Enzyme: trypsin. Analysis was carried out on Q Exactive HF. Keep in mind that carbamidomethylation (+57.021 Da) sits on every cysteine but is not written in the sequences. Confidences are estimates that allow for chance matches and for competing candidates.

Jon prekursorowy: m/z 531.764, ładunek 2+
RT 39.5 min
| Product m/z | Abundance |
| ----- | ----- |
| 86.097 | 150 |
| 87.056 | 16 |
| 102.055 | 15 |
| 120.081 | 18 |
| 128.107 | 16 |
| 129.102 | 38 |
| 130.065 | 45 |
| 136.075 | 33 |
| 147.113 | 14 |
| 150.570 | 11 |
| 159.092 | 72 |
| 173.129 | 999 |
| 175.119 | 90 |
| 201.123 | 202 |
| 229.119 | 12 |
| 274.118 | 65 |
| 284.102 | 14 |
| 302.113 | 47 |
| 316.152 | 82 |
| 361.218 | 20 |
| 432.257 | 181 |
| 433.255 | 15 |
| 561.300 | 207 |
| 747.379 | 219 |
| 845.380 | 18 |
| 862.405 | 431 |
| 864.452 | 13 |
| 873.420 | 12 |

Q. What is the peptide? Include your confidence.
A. SIDWEASVR, probability 99%

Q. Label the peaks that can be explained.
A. 175.119 (y1) | 361.218 (y3) | 432.257 (y4) | 561.300 (y5) | 747.379 (y6) | 862.405 (y7) | 201.123 (b2) | 316.152 (b3) | 845.380 (y7-NH3) | 173.129 (a2) | 229.119 (int. ID) | 274.118 (int. DW-CO) | 302.113 (int. DW) | 86.097 (imm(L/I)) | 102.055 (imm(E)) | 159.092 (imm(W))